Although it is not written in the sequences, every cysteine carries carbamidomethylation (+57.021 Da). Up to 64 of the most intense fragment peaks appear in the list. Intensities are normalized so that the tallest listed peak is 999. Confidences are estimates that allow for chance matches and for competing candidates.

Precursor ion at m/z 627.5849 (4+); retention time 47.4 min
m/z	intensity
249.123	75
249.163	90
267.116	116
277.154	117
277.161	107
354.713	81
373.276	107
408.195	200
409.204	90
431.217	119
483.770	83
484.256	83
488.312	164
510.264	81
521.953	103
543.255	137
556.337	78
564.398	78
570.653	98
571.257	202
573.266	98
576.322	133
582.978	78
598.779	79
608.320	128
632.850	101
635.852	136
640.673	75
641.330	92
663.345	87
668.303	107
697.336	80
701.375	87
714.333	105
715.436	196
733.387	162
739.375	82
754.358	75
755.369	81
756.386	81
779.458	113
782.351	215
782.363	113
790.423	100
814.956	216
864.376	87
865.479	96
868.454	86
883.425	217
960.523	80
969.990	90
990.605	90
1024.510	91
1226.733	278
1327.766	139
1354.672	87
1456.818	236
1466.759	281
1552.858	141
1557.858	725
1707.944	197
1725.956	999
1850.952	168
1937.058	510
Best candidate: YIMYPNPATETVHFKNIDLIK (firm, 99%)
PTMs: none
Elemental formula: C117H179N27O32S
Calculated monoisotopic mass: 2506.2930 Da
Error: +7.0 ppm
Explained intensity: 53%
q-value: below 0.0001
Organism: Chryseobacterium nematophagum
Observed mass: 2506.310 Da
Assigned peaks:
1725.956 y15
1557.858 y13
1937.058 y17
1226.733 y10
1456.818 y12
814.956 y14^2
782.351 b6
571.257 b4
408.195 b3
1707.944 y15-18
715.436 y6
488.312 y4
1327.766 y11
431.217 int TETV
277.154 b2
373.276 y3
668.303 b5
990.605 y8
249.163 a2
960.523 y17-17^2
754.358 a6

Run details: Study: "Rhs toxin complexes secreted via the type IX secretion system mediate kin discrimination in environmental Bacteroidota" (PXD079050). Organism of origin: Chryseobacterium nematophagum. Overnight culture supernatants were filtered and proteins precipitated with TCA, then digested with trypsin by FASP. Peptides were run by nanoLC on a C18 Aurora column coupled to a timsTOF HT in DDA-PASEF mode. Conditions of this sample: material: culture supernatant (secreted proteins); genotype: wild type; time: overnight culture; extract: TCA precipitation. enzyme=trypsin. Data were collected on timsTOF HT.